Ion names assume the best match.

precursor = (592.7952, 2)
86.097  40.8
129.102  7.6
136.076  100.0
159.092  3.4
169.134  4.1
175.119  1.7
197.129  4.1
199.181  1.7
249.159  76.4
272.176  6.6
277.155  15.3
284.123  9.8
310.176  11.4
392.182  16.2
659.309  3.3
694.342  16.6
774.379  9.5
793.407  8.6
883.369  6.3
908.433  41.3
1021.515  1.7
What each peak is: y2 +YK 310.176 | y6 694.342 | y7 +V 793.407 | y8 +D 908.433 | y9 +L 1021.515 | b2 +YL 277.155 | b3 +D 392.182 | y1-H2O 129.102 | a2 249.159 | int PAD 284.123 | immonium L/I 86.097 | immonium Y 136.076
Suggested sequence: YLDVTPADYK
Probability: 99%
Could also be: none found
PTMs: none
Elemental formula: C55H81N11O18
Matched intensity: 89%
Protein match: S1 motif domain-containing protein (PP_4563, Q88EA3)
Organism: Pseudomonas putida

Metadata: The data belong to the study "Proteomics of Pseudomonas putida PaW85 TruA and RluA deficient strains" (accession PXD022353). Organism of origin: Pseudomonas putida KT2440. Conditions of this sample: strain: PaW85 (KT2440 isogenic); material: whole cells; genotype: truA deletion; medium: M9 glucose + casamino acids; time: mid-log phase. Protein digestion was performed with trypsin. Instrument = LTQ Orbitrap XL.